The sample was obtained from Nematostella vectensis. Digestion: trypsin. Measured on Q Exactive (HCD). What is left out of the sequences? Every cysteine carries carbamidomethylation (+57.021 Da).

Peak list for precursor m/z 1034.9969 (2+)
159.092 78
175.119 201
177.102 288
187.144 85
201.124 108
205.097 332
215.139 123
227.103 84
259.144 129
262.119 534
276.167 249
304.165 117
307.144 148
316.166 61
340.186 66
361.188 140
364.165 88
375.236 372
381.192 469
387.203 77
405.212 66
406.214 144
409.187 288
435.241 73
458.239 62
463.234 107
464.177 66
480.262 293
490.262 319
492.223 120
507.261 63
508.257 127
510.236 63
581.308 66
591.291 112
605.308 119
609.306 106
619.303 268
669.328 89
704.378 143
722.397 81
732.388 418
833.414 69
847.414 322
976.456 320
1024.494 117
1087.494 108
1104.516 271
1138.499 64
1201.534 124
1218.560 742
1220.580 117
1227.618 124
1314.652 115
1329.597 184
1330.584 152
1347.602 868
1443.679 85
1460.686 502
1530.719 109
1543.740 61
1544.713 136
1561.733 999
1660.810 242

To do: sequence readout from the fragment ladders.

The precursor has m/z 1034.9969 and charge 2+, which gives a neutral mass of 2067.979 Da.

The y-ion series, read from the C-terminus, with a start of 19.018 (water plus a proton):
y1 175.119: +156.101 = R
y2 276.167: +101.048 = T
y3 375.236: +99.069 = V
y4 490.262: +115.026 = D
y5 619.303: +129.041 = E
y6 732.388: +113.085 = L/I
y7 847.414: +115.026 = D
y8 976.456: +129.042 = E
y9 1104.516: +128.060 = Q
y10 1218.560: +114.044 = N
y11 1347.602: +129.042 = E
y12 1460.686: +113.084 = L/I
y13 1561.733: +101.047 = T
y14 1660.810: +99.077 = V
From the last y ion up to MH+: 408.18 = a gap that this step does not resolve

b series, reading in from the N-terminus, initial value a proton (1.007):
b2 205.097: +204.090 = a gap, perhaps F + G
b3 262.119: +57.022 = G
b4 409.187: +147.068 = F
b5 508.257: +99.070 = V
b6 609.306: +101.049 = T

Combined: [204.090 Da]GFVTLENQEDLEDVTR. These steps give only the mass of each gap. L stands for leucine or isoleucine, which have the same mass.

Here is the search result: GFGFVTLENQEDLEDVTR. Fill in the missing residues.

GF accounts for the 204.090 gap (calc. 204.090).
Peptide mass: 2067.975 Da (calculated).

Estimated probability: 0.99
Peaks accounted for:
y1 175.12
a2 177.10
int TL-CO 187.14
int VT 201.12
b2 205.10
int TL 215.14
b3 262.12
y2 276.17
int GFV 304.17
y3 375.24
a4 381.19
int GFVT 405.21
b4 409.19
a5 480.26
y4 490.26
b5 508.26
a6 581.31
b6-H2O 591.29
b6 609.31
y5 619.30
b7-H2O 704.38
y6 732.39
b8-H2O 833.41
y7 847.41
y8 976.46
y9-NH3 1087.49
y9 1104.52
y10-NH3 1201.53
y10 1218.56
y11-H2O 1329.60
y11-NH3 1330.58
y11 1347.60
y12 1460.69
y13-NH3 1544.71
y13 1561.73
y14 1660.81